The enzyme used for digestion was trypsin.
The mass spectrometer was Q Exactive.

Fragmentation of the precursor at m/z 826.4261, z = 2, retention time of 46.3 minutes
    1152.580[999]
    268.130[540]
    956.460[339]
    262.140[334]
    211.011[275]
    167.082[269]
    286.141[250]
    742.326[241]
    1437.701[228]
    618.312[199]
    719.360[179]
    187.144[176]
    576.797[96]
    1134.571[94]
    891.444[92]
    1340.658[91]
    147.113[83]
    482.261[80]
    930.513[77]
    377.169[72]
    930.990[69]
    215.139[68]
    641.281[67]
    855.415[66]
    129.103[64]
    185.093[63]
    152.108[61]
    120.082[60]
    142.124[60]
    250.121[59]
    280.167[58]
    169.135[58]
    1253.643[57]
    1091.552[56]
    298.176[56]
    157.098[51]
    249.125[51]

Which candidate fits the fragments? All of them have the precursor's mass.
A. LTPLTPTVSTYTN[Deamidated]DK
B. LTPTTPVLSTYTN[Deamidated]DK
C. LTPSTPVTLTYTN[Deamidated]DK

Candidate C.

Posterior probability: 99%
Peak labels: y1-H2O = 129.103; y1 = 147.113; internal PS-CO = 157.098; internal PS-H2O = 167.082; internal PS = 185.093; a2 = 187.144; b2 = 215.139; y2 = 262.140; internal TPS-H2O = 268.130; internal TPV-H2O = 280.167; internal TPS = 286.141; internal TPV = 298.176; y3 = 377.169; b5-H2O = 482.261; y10^2+ = 576.797; y11-H2O^2+ = 618.312; y5 = 641.281; y13^2+ = 719.360; y6 = 742.326; y7 = 855.415; y8 = 956.460; y10-H2O = 1134.571; y10 = 1152.580; y11 = 1253.643; y12 = 1340.658; y13 = 1437.701